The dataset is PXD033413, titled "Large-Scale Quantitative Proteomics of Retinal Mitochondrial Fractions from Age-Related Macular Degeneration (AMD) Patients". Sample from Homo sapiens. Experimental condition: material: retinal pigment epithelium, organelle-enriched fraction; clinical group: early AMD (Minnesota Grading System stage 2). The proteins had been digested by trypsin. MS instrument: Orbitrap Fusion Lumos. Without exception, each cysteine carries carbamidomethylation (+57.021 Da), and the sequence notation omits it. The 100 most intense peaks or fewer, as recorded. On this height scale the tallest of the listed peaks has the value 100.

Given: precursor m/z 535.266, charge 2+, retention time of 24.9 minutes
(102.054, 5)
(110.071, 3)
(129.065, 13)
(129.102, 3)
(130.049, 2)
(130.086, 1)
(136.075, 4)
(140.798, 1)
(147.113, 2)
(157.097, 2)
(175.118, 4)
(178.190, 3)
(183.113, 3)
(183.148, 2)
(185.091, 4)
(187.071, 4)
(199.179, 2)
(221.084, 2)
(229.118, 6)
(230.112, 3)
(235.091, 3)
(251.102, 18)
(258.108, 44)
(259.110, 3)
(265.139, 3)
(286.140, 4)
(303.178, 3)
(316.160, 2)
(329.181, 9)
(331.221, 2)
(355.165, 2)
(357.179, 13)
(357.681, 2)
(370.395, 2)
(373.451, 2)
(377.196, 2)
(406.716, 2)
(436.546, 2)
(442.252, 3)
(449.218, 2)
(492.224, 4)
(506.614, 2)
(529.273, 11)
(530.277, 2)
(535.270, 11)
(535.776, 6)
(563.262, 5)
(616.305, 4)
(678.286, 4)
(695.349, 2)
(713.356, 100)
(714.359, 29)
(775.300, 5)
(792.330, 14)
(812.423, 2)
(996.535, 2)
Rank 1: AGEVPSPEAGR
How sure: 99%
Other possibilities: -
Modifications: none
Source protein: Mitochondrial fission process protein 1 (MTFP1, Q9UDX5)
Observed mass: 1068.517 Da
Fragment assignments: 175.118 is y1+, 303.178 is y3+, 529.273 is y5+, 265.139 is y5++, 616.305 is y6+, 713.356 is y7+, 812.423 is y8+, 406.716 is y8++, 129.065 is b2+, 258.108 is b3+, 357.179 is b4+, 695.349 is y7-H2O+, 230.112 is a3+, 329.181 is a4+, 157.097 is int(PS-CO), 185.091 is int(PS), 187.071 is int(GE), 229.118 is int(EV), 286.140 is int(GEV), 102.054 is immonium E, 259.110 is b3+ isotope, 530.277 is y5+ isotope, 714.359 is y7+ isotope